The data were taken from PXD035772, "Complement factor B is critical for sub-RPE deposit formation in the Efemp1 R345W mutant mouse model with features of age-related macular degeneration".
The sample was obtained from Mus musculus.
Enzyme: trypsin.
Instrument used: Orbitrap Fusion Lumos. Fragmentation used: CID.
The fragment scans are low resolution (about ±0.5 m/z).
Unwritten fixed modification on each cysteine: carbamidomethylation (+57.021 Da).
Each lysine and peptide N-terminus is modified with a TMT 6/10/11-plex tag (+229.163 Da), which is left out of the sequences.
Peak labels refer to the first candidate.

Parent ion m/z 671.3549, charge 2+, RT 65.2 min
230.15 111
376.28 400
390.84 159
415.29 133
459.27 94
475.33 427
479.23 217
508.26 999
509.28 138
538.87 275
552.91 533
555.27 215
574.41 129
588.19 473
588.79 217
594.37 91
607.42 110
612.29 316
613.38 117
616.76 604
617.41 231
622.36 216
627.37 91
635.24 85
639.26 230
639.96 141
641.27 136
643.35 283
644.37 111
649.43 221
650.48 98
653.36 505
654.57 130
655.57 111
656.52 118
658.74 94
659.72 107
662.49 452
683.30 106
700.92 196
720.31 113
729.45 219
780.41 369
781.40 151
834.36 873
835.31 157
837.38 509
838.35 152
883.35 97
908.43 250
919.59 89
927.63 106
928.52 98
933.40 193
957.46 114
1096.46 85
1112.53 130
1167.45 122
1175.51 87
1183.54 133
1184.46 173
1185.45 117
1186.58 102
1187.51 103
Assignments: y4 508.26; y6 720.31; y7 883.35; b2 459.27; b3 622.36; b5 834.36; b6 933.40; b7 1096.46; b8 1167.45; a3 594.37; p-H2O^2+ 662.49; y4 isotope 509.28; b5 isotope 835.31
Assignment: TQYPDVYAR
How sure: 0.95
Modified residues: only the fixed ones
Molecular formula: C58[13C]4H93N14[15N]O18
Theoretical neutral mass: 1340.6928 Da
Intensity explained: 26%
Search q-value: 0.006
Organism: Mus musculus